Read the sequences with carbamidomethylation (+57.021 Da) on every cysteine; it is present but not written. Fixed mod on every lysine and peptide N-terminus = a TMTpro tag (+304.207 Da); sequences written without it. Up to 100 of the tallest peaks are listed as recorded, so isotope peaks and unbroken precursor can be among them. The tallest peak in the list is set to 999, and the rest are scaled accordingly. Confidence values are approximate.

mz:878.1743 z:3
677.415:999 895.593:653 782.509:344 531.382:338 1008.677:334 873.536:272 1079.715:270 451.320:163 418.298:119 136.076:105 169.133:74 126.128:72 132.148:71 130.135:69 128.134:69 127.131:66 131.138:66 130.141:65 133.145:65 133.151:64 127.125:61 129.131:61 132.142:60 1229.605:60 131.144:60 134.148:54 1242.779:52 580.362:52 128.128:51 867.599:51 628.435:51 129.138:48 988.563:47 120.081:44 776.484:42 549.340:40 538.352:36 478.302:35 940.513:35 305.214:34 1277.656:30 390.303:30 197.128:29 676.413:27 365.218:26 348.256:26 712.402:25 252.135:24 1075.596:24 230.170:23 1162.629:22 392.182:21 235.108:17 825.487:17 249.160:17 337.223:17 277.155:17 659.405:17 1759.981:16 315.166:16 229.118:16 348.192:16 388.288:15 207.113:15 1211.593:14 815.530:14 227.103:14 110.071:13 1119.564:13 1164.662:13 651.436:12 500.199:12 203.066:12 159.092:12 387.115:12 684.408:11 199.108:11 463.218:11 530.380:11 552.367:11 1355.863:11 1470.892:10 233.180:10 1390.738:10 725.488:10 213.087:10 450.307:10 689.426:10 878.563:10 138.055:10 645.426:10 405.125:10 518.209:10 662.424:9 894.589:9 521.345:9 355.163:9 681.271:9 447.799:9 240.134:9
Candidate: ILPPGLLAYLDSSDPVPEK [very high, 99%]
Modified residues: only the fixed ones
Elemental formula: C110[13C]14H200N22[15N]4O35
Theoretical neutral mass: 2631.5021 Da
Precursor error: -0.4 ppm
Explained intensity: 90%
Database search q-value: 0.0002
Organism: Rattus norvegicus
Fragment matches:
677.42 y3
895.59 b6
782.51 b5
531.38 b2
1008.68 b7
873.54 y5
1079.72 b8
451.32 y1
418.30 b1
136.08 Imm-Y
169.13 PV-CO internal
126.13 tag reporter
132.15 tag reporter
130.14 tag reporter
128.13 tag reporter
127.13 tag reporter
131.14 tag reporter
130.14 tag reporter
133.15 tag reporter
133.15 tag reporter
127.13 tag reporter
129.13 tag reporter
132.14 tag reporter
131.14 tag reporter
134.15 tag reporter
1242.78 b9
580.36 y2
128.13 tag reporter
867.60 a6
628.44 b3
129.14 tag reporter
988.56 y6
776.48 y4
549.34 PPGLLA internal
478.30 PPGLL internal
305.21 cleaved tag
1277.66 y9
390.30 a1
197.13 PV internal
365.22 LPPG internal
252.14 PPG internal
1075.60 y7
1162.63 y8
392.18 YLD internal
235.11 AY internal
249.16 YL-CO internal
277.16 YL internal
659.41 y3-H2O
1759.98 b14
229.12 LD internal
348.19 LAY internal
207.11 AY-CO internal
227.10 PE internal
203.07 DS internal
199.11 PE-CO internal
463.22 AYLD internal
1355.86 b10
1470.89 b11
1390.74 y10
725.49 b4
213.09 DP internal
405.13 DSSD internal

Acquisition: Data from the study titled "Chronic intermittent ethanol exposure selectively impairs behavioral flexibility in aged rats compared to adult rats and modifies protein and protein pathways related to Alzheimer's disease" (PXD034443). Organism of origin: Rattus norvegicus. Conditions of this sample: material: hippocampus; time: young adult (8 weeks old at start); tmt mix: ethanol gavage and water gavage rats; fraction: 14. Proteolysis was carried out with trypsin. Instrument | Q Exactive HF.